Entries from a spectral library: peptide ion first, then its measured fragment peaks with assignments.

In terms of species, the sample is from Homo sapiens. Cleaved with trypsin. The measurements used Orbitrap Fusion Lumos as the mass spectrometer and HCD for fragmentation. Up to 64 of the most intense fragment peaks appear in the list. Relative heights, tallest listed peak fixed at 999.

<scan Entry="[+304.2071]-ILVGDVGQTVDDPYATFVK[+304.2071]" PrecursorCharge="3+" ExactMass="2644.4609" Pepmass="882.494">
<peak_mz>136.08 173.13 178.24 201.12 212.10 230.17 233.13 261.12 269.12 287.13 305.21 315.73 328.11 332.16 388.29 390.30 415.20 418.30 431.18 433.21 450.32 451.29 451.32 531.38 548.37 550.39 556.33 565.33 585.35 594.35 630.45 634.88 687.47 697.46 749.91 798.50 801.50 802.50 823.50 839.46 850.50 851.53 867.49 869.54 873.57 901.57 958.59 975.62 1032.60 1044.63 1058.65 1086.65 1094.62 1111.64 1129.66 1169.68 1187.70 1244.68 1268.75 1286.76 1359.71 1401.79 1498.80 1516.81</peak_mz>
<y>80 54 55 72 61 55 220 168 130 46 103 63 46 140 61 49 146 319 54 55 44 62 999 337 99 844 60 57 350 163 327 64 88 423 76 573 50 720 142 54 79 67 53 282 47 597 236 59 92 50 44 267 64 71 333 99 109 54 69 85 114 120 47 441</y>
<assignment>"Y immonium" "int TV-CO" "" "int TV" "" "" "int PY-CO" "int PY" "int GQT-H2O" "int GQT" "tag ion" "" "int DDP" "int PYA" "" "a(1)" "" "b(1)" "int TVDD" "int PYAT" "" "" "y(1)" "b(2)" "" "y(2)" "y(7)-H2O++" "y(7)++" "" "" "b(3)" "" "b(4)" "y(3)" "" "y(4)" "" "b(5)" "" "" "" "y(5)-H2O" "" "y(5)" "a(6)" "b(6)" "b(7)" "" "y(6)" "" "a(8)" "b(8)" "" "y(7)-H2O" "y(7)" "b(9)-H2O" "b(9)" "y(8)" "b(10)-H2O" "b(10)" "y(9)" "b(11)" "b(12)-H2O" "b(12)"</assignment>
</scan>
P(correct): 99%

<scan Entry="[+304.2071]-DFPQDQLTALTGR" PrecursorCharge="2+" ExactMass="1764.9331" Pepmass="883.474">
<peak_mz>158.09 175.12 226.12 230.17 232.14 232.18 244.09 305.21 316.16 333.19 341.14 420.24 446.27 451.32 463.24 517.31 538.35 539.31 567.31 603.31 609.39 616.82 618.36 625.82 652.34 695.37 731.44 792.42 841.49 842.47 851.98 859.50 860.50 861.96 874.97 875.46 907.45 961.47 974.53 975.53 1035.51 1036.51 1103.59 1149.59 1199.63 1200.64 1303.67 1321.68 1329.69 1346.70 1347.71 1462.73 1535.77 1537.78 1562.78 1588.79 1589.78 1591.79 1594.79 1605.81 1606.81 1611.82 1635.81 1636.80</peak_mz>
<y>39 106 38 140 34 94 30 93 36 56 37 665 56 164 31 75 39 103 319 31 35 50 67 46 71 42 49 71 43 56 117 445 483 119 216 109 226 46 36 57 59 62 47 43 251 567 35 41 67 313 999 95 102 105 37 42 127 149 38 102 840 203 69 115</y>
<assignment>"y(1)-NH3" "y(1)" "" "" "y(2)" "" "" "tag ion" "y(3)-NH3" "y(3)" "int PQD" "b(1)" "y(4)" "" "" "y(5)" "" "a(2)" "b(2)" "" "" "" "y(6)" "" "" "" "y(7)" "b(4)" "y(8)-H2O" "y(8)-NH3" "" "y(8)" "y(8) M+1" "" "" "" "b(5)" "" "y(9)" "" "b(6)" "b(6) M+1" "" "" "y(11)" "" "" "" "" "y(12)" "" "" "" "" "" "" "" "" "" "" "" "" "" ""</assignment>
</scan>
P(correct): 99%